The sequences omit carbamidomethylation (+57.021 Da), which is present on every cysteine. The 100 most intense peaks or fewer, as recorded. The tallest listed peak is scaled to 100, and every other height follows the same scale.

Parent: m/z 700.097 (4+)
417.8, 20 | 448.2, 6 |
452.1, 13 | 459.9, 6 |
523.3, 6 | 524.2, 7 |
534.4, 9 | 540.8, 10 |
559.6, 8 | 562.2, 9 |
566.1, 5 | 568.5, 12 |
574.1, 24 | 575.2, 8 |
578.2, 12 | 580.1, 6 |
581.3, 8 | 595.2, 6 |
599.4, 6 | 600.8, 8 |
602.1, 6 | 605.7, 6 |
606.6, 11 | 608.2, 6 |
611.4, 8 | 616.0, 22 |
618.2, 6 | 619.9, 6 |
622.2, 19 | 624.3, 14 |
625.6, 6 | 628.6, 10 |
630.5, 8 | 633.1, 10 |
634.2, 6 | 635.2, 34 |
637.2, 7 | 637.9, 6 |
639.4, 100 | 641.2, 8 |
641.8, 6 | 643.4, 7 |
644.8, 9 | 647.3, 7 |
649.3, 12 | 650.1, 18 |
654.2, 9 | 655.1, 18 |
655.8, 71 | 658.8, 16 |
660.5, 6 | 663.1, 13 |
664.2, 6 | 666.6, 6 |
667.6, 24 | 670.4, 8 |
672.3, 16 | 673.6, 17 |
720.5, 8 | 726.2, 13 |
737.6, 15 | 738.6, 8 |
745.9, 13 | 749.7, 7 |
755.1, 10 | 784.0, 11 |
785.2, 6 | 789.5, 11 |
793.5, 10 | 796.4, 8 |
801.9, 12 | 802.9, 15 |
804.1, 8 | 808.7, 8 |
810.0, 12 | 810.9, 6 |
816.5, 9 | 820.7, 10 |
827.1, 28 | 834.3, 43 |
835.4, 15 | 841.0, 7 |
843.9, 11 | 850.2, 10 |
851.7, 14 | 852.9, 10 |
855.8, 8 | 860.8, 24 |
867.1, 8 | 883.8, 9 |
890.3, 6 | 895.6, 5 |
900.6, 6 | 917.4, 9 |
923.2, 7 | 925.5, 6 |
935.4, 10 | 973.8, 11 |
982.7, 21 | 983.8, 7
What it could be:
1. [Acetyl]-SDPARKSFTEQGKEKMTPDSSKSTL - 0.99
Matched intensity: 16%; Source protein: Heat shock protein hsp9 (hsp9, P50519); Neutral mass: 2796.359 Da; Stretches of unproven order: S1-M16, P18-D19, K22-L25
Assignments: y4 at 448.2; y6 at 622.2; b17(3+) at 655.8; y14(2+) or b20(3+) at 755.1; y8 at 834.3; y8 13C at 835.4; y9 at 935.4; b17(2+) at 982.7

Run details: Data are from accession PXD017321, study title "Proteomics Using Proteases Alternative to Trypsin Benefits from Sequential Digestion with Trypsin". Source organism: Schizosaccharomyces pombe OY26. Instrument used: LTQ Orbitrap Elite. Fragmentation used: CID. Fragment m/z values are accurate only to about 0.5.